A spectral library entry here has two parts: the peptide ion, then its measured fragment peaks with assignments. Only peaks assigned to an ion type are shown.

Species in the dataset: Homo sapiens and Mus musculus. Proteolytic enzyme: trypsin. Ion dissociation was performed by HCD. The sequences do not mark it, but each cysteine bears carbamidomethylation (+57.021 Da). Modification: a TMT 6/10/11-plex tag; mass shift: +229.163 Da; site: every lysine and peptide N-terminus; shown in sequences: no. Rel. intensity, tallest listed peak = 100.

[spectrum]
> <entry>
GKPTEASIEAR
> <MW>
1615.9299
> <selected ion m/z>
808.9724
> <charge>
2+
M/Z       Abundance Ion
1371.779  28        b9
1129.647  18        b7
1042.613  8         b6
973.498   44        y9
971.592   19        b5
800.458   32        precursor-NH3++
721.909   11        b10++
686.398   28        b9++
665.876   10        y10++
646.349   33        y6
644.450   32        b2
621.876   6         b8++
616.455   31        a2
575.318   6         y5
565.335   32        b7++
521.817   15        b6++
486.300   16        b5++
287.191   16        b1
246.155   89        y2
230.169   100       intact tag
229.129   14        y2-NH3
175.118   44        y1
Reliability: 0.99

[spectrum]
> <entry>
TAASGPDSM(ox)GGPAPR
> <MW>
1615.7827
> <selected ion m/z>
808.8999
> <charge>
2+
M/Z       Abundance Ion
1281.619  2         b13-CH4SO
1222.578  11        y14-CH4SO
1151.545  8         y13-CH4SO
1144.509  1         y12
1113.531  6         b11-CH4SO
1080.506  9         y12-CH4SO
1056.508  2         b10-CH4SO
993.472   7         y11-CH4SO
936.452   4         y10-CH4SO
916.460   4         b8
888.458   4         a8
829.424   14        b7
788.370   3         y8
776.898   100       precursor-CH4SO++
724.373   22        y8-CH4SO
617.345   6         b5
560.321   6         b4
554.305   4         y6
532.327   2         a4
497.284   2         y5
473.291   13        b3
445.296   2         a3
423.237   1         y4-NH3
402.254   11        b2
374.259   4         a2
331.217   11        b1
303.222   7         a1
272.170   4         y2
255.144   15        y2-NH3
230.169   16        intact tag
212.103   2         internal-GGP
175.118   3         y1
Reliability: 0.99